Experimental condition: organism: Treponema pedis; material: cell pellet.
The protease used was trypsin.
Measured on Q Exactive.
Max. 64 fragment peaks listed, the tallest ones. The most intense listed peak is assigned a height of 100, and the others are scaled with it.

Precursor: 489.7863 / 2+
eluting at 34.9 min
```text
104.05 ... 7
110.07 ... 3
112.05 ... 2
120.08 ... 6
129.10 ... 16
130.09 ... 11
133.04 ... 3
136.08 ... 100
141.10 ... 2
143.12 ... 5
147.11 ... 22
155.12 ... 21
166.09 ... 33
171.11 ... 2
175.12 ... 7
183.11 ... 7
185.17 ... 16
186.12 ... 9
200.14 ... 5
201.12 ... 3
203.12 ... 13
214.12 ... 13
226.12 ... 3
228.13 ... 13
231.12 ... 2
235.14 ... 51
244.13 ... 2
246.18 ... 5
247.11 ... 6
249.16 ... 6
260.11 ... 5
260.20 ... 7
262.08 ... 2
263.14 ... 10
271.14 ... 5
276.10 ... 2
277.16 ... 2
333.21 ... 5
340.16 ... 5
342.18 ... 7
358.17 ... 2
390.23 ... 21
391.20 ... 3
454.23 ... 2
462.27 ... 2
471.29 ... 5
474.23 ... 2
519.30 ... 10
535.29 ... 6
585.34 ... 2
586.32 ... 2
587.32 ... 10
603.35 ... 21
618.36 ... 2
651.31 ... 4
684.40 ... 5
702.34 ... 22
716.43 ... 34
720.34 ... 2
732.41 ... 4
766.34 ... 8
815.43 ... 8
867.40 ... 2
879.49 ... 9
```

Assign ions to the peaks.
y1 (147.11), y2 (246.18), y3 (333.21), y4 (390.23), y6 (603.35), y7 (716.43), y8 (879.49), b2 (263.14), y1-H2O (129.10), y1-NH3 (130.09), y5-H2O (471.29), y6-H2O (585.34), y6-NH3 (586.32), b8-NH3 (815.43), a2 (235.14), int. NV-CO (186.12), int. LN-CO (200.14), int. NV (214.12), int. VGS-H2O (226.12), int. LN (228.13), int. VGS (244.13), int. YL-CO (249.16), int. NVG (271.14), int. YL (277.16), int. NVGS (358.17), int. YLN (391.20), imm. Y (136.08)

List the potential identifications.
VYLNVGSVK
Certainty: 99%
Apparently also in the isolation window: VM(ox)NVGAMIK [z=2] - b2 (247.11), y2 (260.20), y4 (462.27), y5 (519.30), y6 (618.36), y7 (732.41)